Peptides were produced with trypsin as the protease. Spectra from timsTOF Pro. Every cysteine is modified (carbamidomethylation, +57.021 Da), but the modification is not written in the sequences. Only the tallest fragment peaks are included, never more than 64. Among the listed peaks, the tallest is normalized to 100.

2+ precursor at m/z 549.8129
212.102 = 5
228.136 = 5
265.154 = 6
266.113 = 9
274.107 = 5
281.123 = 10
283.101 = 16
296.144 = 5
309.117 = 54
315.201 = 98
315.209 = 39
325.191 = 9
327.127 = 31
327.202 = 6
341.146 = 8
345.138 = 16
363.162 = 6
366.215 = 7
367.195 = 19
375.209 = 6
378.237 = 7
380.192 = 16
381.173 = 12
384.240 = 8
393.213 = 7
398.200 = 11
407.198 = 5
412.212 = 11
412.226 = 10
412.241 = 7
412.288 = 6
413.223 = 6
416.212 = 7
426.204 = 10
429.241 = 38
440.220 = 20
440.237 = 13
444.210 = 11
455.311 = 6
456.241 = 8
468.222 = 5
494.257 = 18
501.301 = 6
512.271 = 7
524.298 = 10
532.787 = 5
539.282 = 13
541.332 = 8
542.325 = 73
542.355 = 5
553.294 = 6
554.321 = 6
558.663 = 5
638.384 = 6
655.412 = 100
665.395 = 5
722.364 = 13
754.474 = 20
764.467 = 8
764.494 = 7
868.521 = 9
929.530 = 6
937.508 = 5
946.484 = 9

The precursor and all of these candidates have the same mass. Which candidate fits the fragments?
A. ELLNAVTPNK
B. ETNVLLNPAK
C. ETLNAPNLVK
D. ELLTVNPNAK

B (ETNVLLNPAK).

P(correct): 0.99
Interpreted peaks: 212.102 (int NP), 315.201 (y3), 327.127 (b3-H2O), 327.202 (int NVL), 345.138 (b3), 412.212 (y4-NH3), 416.212 (a4), 426.204 (b4-H2O), 429.241 (y4), 444.210 (b4), 539.282 (b5-H2O), 542.325 (y5), 638.384 (y6-NH3), 655.412 (y6), 754.474 (y7), 868.521 (y8)